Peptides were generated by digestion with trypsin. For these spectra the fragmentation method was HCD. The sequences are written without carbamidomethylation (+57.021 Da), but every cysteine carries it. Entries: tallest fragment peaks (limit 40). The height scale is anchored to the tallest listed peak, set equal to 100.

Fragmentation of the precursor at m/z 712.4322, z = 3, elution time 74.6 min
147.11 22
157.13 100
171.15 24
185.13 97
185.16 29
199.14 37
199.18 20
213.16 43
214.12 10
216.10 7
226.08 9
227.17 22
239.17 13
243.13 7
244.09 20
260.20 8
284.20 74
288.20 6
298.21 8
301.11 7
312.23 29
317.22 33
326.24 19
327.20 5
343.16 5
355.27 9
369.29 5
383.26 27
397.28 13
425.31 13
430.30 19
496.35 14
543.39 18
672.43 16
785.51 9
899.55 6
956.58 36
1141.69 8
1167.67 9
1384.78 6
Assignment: no peptide assigned